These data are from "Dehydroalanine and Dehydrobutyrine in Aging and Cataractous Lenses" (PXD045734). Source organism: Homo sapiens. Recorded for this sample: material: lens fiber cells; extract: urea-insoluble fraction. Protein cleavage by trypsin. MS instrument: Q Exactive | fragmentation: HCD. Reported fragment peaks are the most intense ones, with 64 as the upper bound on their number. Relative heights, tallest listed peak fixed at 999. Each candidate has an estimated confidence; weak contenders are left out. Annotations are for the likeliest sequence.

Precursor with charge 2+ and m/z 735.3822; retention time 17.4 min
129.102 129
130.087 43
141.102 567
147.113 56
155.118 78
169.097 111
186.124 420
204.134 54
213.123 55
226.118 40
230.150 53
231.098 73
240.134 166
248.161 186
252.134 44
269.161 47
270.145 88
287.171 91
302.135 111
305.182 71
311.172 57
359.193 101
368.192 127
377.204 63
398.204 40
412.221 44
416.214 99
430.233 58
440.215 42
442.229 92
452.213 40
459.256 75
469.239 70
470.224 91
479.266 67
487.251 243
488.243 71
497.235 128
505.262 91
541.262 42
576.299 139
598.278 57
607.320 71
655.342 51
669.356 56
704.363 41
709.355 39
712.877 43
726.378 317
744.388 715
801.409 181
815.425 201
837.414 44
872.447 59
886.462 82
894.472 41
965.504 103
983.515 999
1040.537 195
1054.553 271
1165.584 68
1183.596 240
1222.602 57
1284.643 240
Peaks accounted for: y1 +K = 147.113; y2 +T = 248.161; y3 +E = 377.204; y4 +Q = 505.262; y5 +A = 576.299; y7 +PA = 744.388; y8 +A = 815.425; y9 +A = 886.462; y10 +P = 983.515; y11 +A = 1054.553; y12 +E = 1183.596; y13 +T = 1284.643; b1 +(cam)-K = 186.124; b2 +T = 287.171; b3 +E = 416.214; b4 +A = 487.251; b6 +PA = 655.342; b7 +A = 726.378; b8^2 +P = 412.221; b9 +A = 894.472; b10 +A = 965.504; b12 +QE = 1222.602; y1-H2O = 129.102; y1-NH3 = 130.087; y2-H2O = 230.150; y3-H2O = 359.193; y12-H2O = 1165.584; b2-H2O = 269.161; b2-NH3 = 270.145; b3-H2O = 398.204; b4-H2O = 469.239; b4-NH3 = 470.224; b7-NH3 = 709.355; a4 = 459.256; AP-CO internal = 141.102; AP internal = 169.097; TE internal = 231.098; APA internal = 240.134; TEA internal = 302.135; APAA internal = 311.172; PAAQ internal = 368.192; PAAQE internal = 497.235
Candidates:
1. (cam)-KTEAPAAPAAQETK (prob. 85%)
2. something else (prob. 15%)
Mods: carbamidomethylation on the N-terminus
Molecular formula: C62H104N18O23
Precursor error: -1.6 ppm
Bonds covered: 13 of 13
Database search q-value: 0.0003
Source protein: Brain acid soluble protein 1 (BASP1, P80723)
Position in protein: 150-163
Species: Homo sapiens
Neutral mass: 1468.750 Da